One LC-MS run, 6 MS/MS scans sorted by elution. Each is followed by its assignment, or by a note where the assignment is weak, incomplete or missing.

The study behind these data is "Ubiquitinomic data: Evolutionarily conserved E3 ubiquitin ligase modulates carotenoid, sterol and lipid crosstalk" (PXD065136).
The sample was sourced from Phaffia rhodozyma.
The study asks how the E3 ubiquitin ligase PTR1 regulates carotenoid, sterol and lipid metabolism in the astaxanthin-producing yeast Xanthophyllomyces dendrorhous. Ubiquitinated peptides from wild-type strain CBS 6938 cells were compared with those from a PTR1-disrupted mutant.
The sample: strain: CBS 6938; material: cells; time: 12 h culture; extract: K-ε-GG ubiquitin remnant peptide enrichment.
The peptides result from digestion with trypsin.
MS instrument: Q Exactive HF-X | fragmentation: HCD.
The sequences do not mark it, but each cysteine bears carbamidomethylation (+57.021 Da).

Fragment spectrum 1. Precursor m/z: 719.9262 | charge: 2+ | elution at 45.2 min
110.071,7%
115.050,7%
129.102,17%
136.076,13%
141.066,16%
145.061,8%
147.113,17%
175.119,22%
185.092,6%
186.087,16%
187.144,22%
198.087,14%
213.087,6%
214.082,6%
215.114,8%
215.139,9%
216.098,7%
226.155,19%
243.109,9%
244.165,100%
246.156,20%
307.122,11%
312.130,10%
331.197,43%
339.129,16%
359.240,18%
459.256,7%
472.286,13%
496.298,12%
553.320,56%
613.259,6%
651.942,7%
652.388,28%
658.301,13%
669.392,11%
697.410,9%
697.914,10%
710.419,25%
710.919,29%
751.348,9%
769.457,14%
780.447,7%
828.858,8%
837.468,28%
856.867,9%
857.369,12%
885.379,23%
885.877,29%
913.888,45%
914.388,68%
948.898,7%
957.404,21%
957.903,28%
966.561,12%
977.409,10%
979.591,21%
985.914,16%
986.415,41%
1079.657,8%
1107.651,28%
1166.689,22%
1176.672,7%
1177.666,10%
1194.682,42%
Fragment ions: y1 (147.113) | y2 (244.165) | y3 (331.197) | y4 (459.256) | y6 (669.392) | y9 (966.561) | b2 (215.139) | b4 (472.286) | b7 (769.457) | b9 (979.591) | b10 (1107.651) | b11 (1194.682) | y1-H2O (129.102) | y2-H2O (226.155) | y10-NH3++ (553.320) | b11-H2O (1176.672) | b11-NH3 (1177.666) | a2 (187.144) | a10 (1079.657) | a11 (1166.689) | p-H2O++ (710.419) | p-H2O++ isotope (710.919)
Top candidate: TITRPLSPLQSPK selected as M+1
Posterior probability: 99%
Molecular formula: C64H112N18O19 | From protein: Endoplasmic reticulum glucose-regulated protein (GRP94/endoplasmin), HSP90 family (A0A0F7SQF2)

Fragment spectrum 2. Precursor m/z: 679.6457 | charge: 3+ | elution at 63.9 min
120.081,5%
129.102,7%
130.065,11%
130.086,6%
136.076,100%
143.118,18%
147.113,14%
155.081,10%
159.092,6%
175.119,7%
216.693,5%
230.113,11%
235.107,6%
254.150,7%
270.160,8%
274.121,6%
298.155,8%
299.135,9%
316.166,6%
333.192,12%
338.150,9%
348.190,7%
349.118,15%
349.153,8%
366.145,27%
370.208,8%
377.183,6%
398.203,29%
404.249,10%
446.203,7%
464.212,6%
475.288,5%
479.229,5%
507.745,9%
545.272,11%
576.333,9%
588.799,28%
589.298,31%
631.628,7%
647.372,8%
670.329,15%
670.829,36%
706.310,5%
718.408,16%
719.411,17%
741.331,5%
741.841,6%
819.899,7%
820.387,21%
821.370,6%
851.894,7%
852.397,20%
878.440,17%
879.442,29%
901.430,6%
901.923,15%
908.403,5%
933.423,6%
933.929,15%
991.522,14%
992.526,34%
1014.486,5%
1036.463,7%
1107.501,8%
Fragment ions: y1 (175.119) | y5 (706.310) | y7 (908.403) | y8 (1036.463) | y9 (1107.501) | y12++ (741.331) | y17+++ (631.628) | b4 (299.135) | b5 (398.203) | a5 (370.208) | immonium F (120.081)
Top candidate: SGPGVSATCLAQTTHCFSR
Posterior probability: 90%
Molecular formula: C83H133N27O29S2

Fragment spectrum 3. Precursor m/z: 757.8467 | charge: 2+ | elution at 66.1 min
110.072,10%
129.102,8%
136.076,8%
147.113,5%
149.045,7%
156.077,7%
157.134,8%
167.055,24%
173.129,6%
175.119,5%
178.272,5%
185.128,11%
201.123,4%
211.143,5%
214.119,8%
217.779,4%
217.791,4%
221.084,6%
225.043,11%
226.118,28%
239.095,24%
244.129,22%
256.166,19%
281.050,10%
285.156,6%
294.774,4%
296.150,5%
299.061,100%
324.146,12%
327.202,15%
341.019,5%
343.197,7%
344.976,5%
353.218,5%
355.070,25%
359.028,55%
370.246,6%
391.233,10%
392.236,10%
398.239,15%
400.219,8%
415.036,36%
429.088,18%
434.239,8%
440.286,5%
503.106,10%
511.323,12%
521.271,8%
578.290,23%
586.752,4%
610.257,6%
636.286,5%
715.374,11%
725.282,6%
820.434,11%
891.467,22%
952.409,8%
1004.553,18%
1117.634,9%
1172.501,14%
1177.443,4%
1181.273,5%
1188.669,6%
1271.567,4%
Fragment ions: y1 (156.077) | y5 (610.257) | y6 (725.282) | y8 (952.409) | y10 (1172.501) | y10++ (586.752) | y11 (1271.567) | y11++ (636.286) | b2 (244.129) | b3 (343.197) | b4 (400.219) | b2-H2O (226.118) | immonium H (110.072) | immonium Y (136.076)
Top candidate: [Carbamyl]-SIVGYNLDTHSEH
Posterior probability: 75%

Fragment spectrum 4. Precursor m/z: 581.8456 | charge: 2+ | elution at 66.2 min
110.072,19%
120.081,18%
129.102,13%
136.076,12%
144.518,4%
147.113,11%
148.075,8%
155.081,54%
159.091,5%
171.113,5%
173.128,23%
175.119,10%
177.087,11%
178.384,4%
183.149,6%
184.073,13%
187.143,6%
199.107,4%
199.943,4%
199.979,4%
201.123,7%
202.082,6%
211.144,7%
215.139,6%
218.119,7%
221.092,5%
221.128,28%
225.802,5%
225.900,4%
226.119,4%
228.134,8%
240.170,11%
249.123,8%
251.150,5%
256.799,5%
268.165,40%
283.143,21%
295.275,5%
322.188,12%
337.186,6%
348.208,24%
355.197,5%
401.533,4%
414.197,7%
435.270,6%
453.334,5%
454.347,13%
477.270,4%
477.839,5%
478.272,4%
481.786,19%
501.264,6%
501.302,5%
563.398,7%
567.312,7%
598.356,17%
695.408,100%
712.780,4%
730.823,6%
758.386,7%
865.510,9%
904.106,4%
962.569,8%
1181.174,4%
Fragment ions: y1 (147.113) | y5 (501.302) | y6 (598.356) | y7 (695.408) | y7++ (348.208) | y9 (865.510) | y10 (962.569) | y10++ (481.786) | b2 (201.123) | b4 (355.197) | y1-H2O (129.102) | b4-H2O (337.186) | a2 (173.128) | internal-LPG (268.165)
Top candidate: SLPGLPPPSGIK
Posterior probability: 99%
Molecular formula: C54H91N13O15 | From protein: Ubiquinol cytochrome c reductase assembly protein CBP3 (A0A0F7SX60)

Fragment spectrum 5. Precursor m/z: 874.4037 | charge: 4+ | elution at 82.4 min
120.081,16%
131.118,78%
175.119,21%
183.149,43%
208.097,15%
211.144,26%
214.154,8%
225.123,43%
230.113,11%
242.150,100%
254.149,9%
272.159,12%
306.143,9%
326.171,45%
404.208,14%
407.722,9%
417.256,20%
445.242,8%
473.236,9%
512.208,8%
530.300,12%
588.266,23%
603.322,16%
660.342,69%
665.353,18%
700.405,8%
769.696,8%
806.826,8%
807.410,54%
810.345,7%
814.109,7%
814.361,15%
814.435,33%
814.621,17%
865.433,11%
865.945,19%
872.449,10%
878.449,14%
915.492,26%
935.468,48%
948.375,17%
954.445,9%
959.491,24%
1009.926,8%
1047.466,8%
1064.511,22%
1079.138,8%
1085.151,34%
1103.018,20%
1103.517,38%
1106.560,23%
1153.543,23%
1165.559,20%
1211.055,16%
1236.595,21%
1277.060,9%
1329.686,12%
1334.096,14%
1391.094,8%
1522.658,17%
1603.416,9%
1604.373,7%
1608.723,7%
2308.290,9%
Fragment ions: y1 (175.119) | y2 (417.256) | y4 (603.322) | y5 (660.342) | y6 (807.410) | y6++ (404.208) | y7 (878.449) | y8 (935.468) | y9 (1064.511) | y10 (1165.559) | y11 (1236.595) | y15++ (954.445) | y18++ (1103.018) | y19++ (1153.543) | y20++ (1211.055) | y27+++ (1085.151) | b2 (242.150) | b2-NH3 (225.123) | a2 (214.154) | internal-PL-CO (183.149) | internal-PL (211.144) | internal-PLD (326.171) | internal-PLDF (473.236) | internal-PLDFD (588.266) | immonium F (120.081) | y18++ isotope (1103.517)
Top candidate: LQPLDFDNMDTPAEHEYK[GG]ATEGAFGGEK[GG]R
Posterior probability: 85%
Molecular formula: C150H224N42O53S | From protein: CTX-RELATED TYPE I TRANSMEMBRANE PROTEIN (A0A0F7SG80)

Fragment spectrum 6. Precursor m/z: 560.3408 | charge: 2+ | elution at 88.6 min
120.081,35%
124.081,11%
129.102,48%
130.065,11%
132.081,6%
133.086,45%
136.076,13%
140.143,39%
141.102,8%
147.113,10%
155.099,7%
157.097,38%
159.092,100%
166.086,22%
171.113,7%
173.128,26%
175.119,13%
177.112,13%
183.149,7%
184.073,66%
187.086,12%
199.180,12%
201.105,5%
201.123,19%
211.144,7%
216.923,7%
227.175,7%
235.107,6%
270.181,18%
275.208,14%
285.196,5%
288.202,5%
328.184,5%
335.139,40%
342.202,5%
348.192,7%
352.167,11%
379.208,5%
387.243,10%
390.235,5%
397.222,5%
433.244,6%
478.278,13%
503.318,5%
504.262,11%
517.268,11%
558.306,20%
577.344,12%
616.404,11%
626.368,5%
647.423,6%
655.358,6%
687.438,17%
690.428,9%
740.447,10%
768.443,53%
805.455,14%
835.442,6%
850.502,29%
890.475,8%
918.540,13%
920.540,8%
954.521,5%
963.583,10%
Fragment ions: y1 (147.113) | y2 (275.208) | y3 (390.235) | y4 (503.318) | y5 (616.404) | y6 (687.438) | y7 (850.502) | y8 (963.583) | b1 (157.097) | b2 (270.181) | b3 (433.244) | a1 (129.102) | internal-IID (342.202) | internal-LYA (348.192) | immonium Y (136.076)
Top candidate: [Carbamyl]-LLYAIIDKK
Posterior probability: 90%
Molecular formula: C53H90N12O14